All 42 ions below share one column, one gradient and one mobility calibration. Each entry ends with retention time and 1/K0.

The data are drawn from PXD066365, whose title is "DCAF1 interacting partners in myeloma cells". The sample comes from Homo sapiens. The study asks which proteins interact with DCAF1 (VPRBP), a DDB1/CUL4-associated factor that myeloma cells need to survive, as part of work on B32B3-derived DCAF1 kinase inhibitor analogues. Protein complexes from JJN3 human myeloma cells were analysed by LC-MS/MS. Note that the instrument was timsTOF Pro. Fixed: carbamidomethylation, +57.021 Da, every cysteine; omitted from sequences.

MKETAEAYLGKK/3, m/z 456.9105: 35.8 min, 1/K0 0.773
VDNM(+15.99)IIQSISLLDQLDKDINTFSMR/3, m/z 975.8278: 115.8 min, 1/K0 1.050
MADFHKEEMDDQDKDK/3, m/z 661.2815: 34.9 min, 1/K0 0.899
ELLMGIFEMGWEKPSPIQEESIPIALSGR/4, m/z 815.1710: 112.7 min, 1/K0 1.077
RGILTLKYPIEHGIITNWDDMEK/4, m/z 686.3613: 90.5 min, 1/K0 0.948
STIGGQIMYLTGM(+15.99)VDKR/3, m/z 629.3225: 87.4 min, 1/K0 0.880
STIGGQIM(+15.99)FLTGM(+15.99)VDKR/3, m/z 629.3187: 86.5 min, 1/K0 0.885
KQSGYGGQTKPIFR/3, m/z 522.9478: 35.3 min, 1/K0 0.827
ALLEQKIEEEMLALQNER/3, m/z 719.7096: 100.4 min, 1/K0 0.962
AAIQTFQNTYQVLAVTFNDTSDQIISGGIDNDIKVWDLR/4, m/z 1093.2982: 118.5 min, 1/K0 1.108
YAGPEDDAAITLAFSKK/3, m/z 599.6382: 78.0 min, 1/K0 0.872
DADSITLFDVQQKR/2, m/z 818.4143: 73.9 min, 1/K0 1.097
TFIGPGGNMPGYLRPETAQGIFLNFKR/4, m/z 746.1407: 98.6 min, 1/K0 0.972
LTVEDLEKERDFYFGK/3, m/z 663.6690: 90.2 min, 1/K0 0.896
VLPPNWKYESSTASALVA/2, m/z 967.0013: 87.1 min, 1/K0 1.142
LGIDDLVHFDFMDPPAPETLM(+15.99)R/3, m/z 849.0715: 110.7 min, 1/K0 0.939
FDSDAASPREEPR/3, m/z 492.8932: 36.7 min, 1/K0 0.785
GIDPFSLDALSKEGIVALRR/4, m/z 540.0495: 99.1 min, 1/K0 0.839
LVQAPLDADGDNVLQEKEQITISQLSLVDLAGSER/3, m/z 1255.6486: 106.4 min, 1/K0 1.148
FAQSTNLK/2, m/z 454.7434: 33.9 min, 1/K0 0.782
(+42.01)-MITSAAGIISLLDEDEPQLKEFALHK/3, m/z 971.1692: 116.2 min, 1/K0 1.139
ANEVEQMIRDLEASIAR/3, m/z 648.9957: 110.9 min, 1/K0 0.885
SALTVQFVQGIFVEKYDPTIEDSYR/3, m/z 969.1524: 105.0 min, 1/K0 1.011
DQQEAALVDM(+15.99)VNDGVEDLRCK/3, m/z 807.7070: 95.2 min, 1/K0 0.998
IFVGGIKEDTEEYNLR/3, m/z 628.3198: 73.6 min, 1/K0 0.862
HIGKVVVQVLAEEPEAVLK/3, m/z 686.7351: 89.1 min, 1/K0 0.934
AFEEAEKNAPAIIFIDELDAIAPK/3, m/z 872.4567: 112.6 min, 1/K0 1.133
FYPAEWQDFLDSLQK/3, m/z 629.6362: 110.0 min, 1/K0 0.865
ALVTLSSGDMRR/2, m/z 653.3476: 51.0 min, 1/K0 0.965
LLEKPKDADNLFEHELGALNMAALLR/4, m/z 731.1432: 105.1 min, 1/K0 0.910
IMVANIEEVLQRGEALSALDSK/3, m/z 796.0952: 105.2 min, 1/K0 0.932
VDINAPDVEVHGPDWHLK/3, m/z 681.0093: 79.1 min, 1/K0 0.910
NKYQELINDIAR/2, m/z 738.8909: 74.8 min, 1/K0 0.988
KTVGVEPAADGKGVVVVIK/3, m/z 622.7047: 64.1 min, 1/K0 0.902
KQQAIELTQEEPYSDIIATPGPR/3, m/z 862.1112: 85.1 min, 1/K0 0.941
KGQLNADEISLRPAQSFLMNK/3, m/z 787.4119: 82.5 min, 1/K0 0.954
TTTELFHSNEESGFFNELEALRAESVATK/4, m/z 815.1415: 101.0 min, 1/K0 1.023
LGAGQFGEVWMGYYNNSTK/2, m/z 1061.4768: 96.3 min, 1/K0 1.172
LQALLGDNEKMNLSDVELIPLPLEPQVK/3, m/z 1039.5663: 109.2 min, 1/K0 1.060
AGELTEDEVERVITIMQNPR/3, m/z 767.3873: 100.3 min, 1/K0 0.963
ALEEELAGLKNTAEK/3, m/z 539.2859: 67.7 min, 1/K0 0.834
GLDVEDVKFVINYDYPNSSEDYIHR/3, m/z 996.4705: 96.1 min, 1/K0 1.037